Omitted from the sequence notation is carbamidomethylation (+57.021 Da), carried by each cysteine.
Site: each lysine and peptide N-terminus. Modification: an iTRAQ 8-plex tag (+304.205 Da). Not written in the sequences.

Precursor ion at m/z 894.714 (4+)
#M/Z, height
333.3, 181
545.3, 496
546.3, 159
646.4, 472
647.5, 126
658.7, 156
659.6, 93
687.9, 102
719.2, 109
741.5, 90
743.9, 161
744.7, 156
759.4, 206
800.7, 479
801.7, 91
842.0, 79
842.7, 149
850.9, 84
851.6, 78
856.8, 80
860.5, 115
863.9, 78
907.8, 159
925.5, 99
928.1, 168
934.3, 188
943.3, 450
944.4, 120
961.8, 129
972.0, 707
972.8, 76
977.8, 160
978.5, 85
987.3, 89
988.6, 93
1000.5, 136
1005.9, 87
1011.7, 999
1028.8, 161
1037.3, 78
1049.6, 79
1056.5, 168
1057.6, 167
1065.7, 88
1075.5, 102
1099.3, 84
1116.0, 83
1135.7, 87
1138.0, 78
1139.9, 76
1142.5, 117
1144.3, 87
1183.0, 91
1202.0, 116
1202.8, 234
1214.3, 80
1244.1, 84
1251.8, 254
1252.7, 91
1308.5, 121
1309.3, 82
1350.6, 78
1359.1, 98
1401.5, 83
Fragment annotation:
333.3	y3
545.3	y5
546.3	y5 iso1
646.4	y6
647.5	y6 iso1
741.5	y7-H2O
743.9	b11²⁺
759.4	y7
800.7	b12²⁺
860.5	y8 or b5
907.8	b14²⁺
934.3	b15-H2O²⁺
943.3	b15²⁺
1000.5	b16²⁺
1138.0	b18²⁺
1251.8	b20²⁺
1308.5	b21²⁺
1359.1	b22²⁺ or y25²⁺
Plausible peptides:
  TRSNPENNVGLITLANDCEVLTTLTPDTGR [firm, 99%]
Modified residues: only the fixed ones | Molecular formula: C142[13C]7H251N44[15N]O54S | Bonds covered: 12 of 29 | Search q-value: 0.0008 | Observed mass: 3574.827 Da | Order taken from the database: T1-L11, T13-L14, D17-C18, E19-V20, P26-D27, T28-R30

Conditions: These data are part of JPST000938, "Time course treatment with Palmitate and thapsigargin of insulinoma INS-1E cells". Sample source (organism): Rattus rattus. Experimental condition: material: INS-1E insulinoma cells; strain: INS-1E. Digestion was done with trypsin. Spectra were recorded on LTQ Orbitrap Velos using CID fragmentation. MS2 resolution: low (0.5 m/z tolerance).